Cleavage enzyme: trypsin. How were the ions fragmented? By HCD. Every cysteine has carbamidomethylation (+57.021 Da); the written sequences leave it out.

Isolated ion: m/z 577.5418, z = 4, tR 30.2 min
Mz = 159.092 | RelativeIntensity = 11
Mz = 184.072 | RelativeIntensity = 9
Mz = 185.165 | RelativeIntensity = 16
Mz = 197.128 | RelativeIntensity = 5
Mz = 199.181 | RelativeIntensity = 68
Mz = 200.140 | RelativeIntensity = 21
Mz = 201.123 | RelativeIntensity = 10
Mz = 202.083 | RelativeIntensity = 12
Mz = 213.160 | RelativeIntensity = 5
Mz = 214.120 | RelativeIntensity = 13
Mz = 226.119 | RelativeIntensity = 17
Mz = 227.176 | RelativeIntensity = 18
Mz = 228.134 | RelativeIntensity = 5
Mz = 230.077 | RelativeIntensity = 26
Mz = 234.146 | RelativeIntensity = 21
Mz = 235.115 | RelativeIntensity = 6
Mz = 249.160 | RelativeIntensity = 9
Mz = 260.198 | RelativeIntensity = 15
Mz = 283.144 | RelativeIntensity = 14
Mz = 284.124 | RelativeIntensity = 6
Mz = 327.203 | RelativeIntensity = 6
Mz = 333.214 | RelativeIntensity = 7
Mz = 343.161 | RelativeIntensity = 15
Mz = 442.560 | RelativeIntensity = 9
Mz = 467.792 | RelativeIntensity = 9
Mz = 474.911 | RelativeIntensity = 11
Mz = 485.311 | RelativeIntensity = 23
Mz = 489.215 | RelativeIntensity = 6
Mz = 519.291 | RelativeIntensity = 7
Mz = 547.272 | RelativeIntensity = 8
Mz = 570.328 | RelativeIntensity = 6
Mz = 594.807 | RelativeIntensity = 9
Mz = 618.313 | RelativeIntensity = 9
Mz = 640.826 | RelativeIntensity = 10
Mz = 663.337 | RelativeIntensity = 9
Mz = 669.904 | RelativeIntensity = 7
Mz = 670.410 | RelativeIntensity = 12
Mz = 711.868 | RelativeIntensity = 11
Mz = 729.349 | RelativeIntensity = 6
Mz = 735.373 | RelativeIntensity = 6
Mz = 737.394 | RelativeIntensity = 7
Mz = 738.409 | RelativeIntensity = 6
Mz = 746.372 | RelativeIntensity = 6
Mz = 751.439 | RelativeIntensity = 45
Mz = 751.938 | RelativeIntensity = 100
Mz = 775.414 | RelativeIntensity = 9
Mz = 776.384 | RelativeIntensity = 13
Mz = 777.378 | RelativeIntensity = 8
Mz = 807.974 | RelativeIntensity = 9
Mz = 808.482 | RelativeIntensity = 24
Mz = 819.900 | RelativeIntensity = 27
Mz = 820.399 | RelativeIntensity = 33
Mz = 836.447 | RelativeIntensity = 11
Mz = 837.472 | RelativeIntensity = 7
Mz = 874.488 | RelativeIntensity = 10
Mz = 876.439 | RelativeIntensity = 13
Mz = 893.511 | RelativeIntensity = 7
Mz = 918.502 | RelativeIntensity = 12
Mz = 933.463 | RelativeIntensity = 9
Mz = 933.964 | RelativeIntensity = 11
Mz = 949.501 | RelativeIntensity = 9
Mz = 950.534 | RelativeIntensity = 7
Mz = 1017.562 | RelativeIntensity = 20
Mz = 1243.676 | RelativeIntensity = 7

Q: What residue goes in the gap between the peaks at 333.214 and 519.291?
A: Spacing 186.077 -> tryptophan (W), residue mass 186.079.

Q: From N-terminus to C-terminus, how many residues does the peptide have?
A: Length: 21 residues.

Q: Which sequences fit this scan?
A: NDLVNLSGVDHGHLTSEWVSK - very strong, 99%

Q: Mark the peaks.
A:
mz,ion
820.399,y15^2 isotope
819.900,y15^2
230.077,b2
234.146,y2
343.161,b3
776.384,y14^2
876.439,y16^2
202.083,a2
933.964,y17^2 isotope
159.092,W immonium
640.826,y11^2
949.501,y8
933.463,y17^2
519.291,y4
333.214,y3
327.203,int. LVN
735.373,y6

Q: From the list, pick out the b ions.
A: b2 and b3.

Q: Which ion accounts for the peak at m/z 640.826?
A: m/z 640.826 represents y11^2, namely the last 11 residues (HGHLTSEWVSK), charge 2+.

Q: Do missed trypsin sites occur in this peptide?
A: No missed cleavages.

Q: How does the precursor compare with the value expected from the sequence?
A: By calculation the m/z is 577.5396, which means an error of +3.9 ppm.